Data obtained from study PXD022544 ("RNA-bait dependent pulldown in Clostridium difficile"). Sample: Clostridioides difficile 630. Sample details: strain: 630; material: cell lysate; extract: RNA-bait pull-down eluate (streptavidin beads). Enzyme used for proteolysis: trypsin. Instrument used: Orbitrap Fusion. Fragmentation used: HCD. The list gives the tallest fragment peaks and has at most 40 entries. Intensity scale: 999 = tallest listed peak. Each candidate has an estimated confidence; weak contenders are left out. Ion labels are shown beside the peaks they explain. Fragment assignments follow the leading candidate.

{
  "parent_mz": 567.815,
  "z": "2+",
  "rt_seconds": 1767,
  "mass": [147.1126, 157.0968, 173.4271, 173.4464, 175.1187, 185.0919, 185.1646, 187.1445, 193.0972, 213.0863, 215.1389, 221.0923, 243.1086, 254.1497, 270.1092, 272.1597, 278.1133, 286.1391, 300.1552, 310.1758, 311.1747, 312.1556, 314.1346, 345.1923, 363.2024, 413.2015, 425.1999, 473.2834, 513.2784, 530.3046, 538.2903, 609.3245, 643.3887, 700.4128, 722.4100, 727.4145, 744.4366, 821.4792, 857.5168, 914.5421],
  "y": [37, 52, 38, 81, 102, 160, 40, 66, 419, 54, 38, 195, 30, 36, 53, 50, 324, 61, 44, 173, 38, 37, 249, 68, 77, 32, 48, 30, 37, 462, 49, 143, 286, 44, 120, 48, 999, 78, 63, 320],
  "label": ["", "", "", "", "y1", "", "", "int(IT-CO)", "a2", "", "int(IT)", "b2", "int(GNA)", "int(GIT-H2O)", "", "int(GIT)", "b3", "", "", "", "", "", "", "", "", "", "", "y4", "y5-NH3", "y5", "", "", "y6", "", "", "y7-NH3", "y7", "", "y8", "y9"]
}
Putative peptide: GYGITIGNALR (confidence 99%)
Formula: C50H83N15O15; Theoretical neutral mass: 1133.6193 Da; Matched intensity: 66%; Bonds covered: 7 of 10; Species: Clostridioides difficile; Observed mass: 1133.615 Da